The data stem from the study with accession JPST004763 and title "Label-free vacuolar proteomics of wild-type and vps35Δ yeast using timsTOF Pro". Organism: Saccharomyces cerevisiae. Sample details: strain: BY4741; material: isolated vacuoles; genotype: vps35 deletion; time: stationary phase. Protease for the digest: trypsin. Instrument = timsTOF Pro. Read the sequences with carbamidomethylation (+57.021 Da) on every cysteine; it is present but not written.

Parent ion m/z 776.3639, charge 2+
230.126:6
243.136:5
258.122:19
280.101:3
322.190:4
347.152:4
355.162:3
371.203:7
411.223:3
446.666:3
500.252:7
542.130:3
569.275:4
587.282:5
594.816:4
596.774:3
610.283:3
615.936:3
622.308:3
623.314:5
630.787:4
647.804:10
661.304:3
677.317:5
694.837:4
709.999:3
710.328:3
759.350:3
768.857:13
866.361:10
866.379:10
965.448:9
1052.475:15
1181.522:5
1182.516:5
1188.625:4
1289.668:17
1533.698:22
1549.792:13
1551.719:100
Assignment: WAIESVDENWRF
Conf.: 99%
Alternatives: none in contention
Mods: none
Formula: C72H98N18O21
Theoretical neutral mass: 1550.7154 Da
Mass error: -1.4 ppm
Intensity explained: 59%
Bond coverage: 7 of 11
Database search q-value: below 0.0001
From protein: DNA topoisomerase 1 (TOP1, P04786)
Residues: 758-769
Species: Saccharomyces cerevisiae
Observed mass: 1550.713 Da
Matched peaks: a2 (230.126), b2 (258.122), y2 (322.190), b3 (371.203), b4 (500.252), b5-H2O (569.275), b5 (587.282), y4 (622.308), y10++ (647.804), y6 (866.379), y7 (965.448), y8 (1052.475), y9 (1181.522), y9 13C (1182.516), parent (1551.719)